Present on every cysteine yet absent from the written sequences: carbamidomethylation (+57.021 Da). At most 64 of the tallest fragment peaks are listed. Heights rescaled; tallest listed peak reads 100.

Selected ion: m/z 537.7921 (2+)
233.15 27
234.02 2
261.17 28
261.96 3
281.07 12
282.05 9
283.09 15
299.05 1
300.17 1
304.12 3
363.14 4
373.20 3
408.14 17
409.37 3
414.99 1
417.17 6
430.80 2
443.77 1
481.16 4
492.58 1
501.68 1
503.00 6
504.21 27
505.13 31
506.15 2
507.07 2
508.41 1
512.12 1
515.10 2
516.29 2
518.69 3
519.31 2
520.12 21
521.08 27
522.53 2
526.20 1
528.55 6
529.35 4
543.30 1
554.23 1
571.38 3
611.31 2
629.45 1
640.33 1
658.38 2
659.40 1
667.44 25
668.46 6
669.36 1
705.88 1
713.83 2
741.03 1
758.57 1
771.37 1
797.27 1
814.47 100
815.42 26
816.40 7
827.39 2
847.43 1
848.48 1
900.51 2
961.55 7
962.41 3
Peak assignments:
233.15,a2
261.17,b2
304.12,y2
408.14,b3
417.17,y3
504.21,y4
571.38,b4
667.44,y5
668.46,y5 iso1
814.47,y6
815.42,y6 iso1
961.55,y7
962.41,y7 iso1
Ranked matches:
  IFFYSLER (confident)
Modified residues: none; Formula: C53H75N11O13; Theoretical neutral mass: 1073.5546 Da; Error: +14.0 ppm; Intensity explained: 56%; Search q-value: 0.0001; Neutral mass: 1073.570 Da; Order not shown by the fragments: E7-R8

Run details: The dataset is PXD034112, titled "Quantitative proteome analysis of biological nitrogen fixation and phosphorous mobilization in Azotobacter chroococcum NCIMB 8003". Sample details: organism: Azotobacter chroococcum; strain: NCIMB 8003; material: cells. The proteins had been digested by trypsin. The peptide ions were fragmented by CID; the mass spectrometer was Orbitrap Fusion. Fragment m/z values are accurate only to about 0.5.